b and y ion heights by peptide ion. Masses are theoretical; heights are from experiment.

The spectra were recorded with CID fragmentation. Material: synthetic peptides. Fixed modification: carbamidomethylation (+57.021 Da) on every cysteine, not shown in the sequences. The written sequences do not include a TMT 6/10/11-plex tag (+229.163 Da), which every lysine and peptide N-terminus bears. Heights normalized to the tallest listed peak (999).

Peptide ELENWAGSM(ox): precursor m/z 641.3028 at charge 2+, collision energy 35
253.085[150] <y2>
310.107[375] <y3>
359.213[62] <b1>
381.144[350] <y4>
472.297[62] <b2>
567.223[312] <y5>
601.339[287] <b3>
681.266[112] <y6>
715.382[212] <b4>
810.309[75] <y7>
901.462[512] <b5>
923.393[25] <y8>
972.499[999] <b6>
1029.520[300] <b7>
1116.552[375] <b8>

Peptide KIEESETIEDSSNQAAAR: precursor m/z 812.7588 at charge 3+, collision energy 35
246.156[10] <y2>
294.218[10] <b1²⁺>
317.193[40] <y3>
350.760[50] <b2²⁺>
359.186[10] <y7²⁺>
388.230[60] <y4>
415.281[250] <b3²⁺>
479.802[350] <b4²⁺>
516.289[70] <y5>
523.318[220] <b5²⁺>
587.428[979] <b1>
630.332[170] <y6>
631.802[50] <y12²⁺>
638.363[949] <b7²⁺>
694.906[659] <b8²⁺>
696.323[80] <y13²⁺>
700.512[30] <b2>
717.364[250] <y7>
739.840[10] <y14²⁺>
759.427[999] <b9²⁺>
804.396[589] <y8>
816.940[90] <b10²⁺>
829.555[50] <b3>
860.456[180] <b11²⁺>
903.972[70] <b12²⁺>
919.423[490] <y9>
958.597[40] <b4>
960.994[70] <b13²⁺>
1025.023[160] <b14²⁺>
1045.629[30] <b5>
1048.465[609] <y10>
1060.542[160] <b15²⁺>
1096.060[200] <b16²⁺>
1131.579[170] <b17²⁺>
1161.549[170] <y11>
1174.672[80] <b6>
1262.597[190] <y12>
1275.720[60] <b7>
1388.804[40] <b8>
1391.640[20] <y13>
1478.672[60] <y14>
1607.714[40] <y15>
1632.873[20] <b10>

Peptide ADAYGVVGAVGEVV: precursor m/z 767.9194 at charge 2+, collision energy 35
403.219[182] <y4>
502.287[272] <y5>
630.346[545] <y7>
650.335[454] <b4>
707.356[91] <b5>
729.414[545] <y8>
806.425[727] <b6>
885.504[91] <y10>
905.493[999] <b7>
962.514[91] <b8>
1033.552[727] <b9>
1132.620[727] <b10>
1234.631[91] <y13>
1318.684[182] <b12>

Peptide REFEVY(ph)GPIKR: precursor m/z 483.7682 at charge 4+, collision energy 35
175.119[140] <y1>
193.639[60] <b1²⁺>
215.825[50] <y3³⁺>
248.176[20] <y4³⁺>
258.161[180] <b2²⁺>
266.692[150] <y2²⁺>
323.234[30] <y3²⁺>
331.695[130] <b3²⁺>
371.760[70] <y4²⁺>
381.216[40] <y7³⁺>
386.271[50] <b1>
396.216[529] <b4²⁺>
400.271[190] <y5²⁺>
424.230[10] <y8³⁺>
445.750[140] <b5²⁺>
473.253[100] <y9³⁺>
515.314[130] <b2>
516.267[40] <y10³⁺>
521.786[340] <y6²⁺>
532.377[30] <y2>
567.265[130] <b6²⁺>
571.320[380] <y7²⁺>
586.651[999] <b10³⁺>
595.776[450] <b7²⁺>
635.842[30] <y8²⁺>
644.302[70] <b8²⁺>
645.461[120] <y3>
700.844[40] <b9²⁺>
709.376[130] <y9²⁺>
773.897[60] <y10²⁺>
791.425[30] <b4>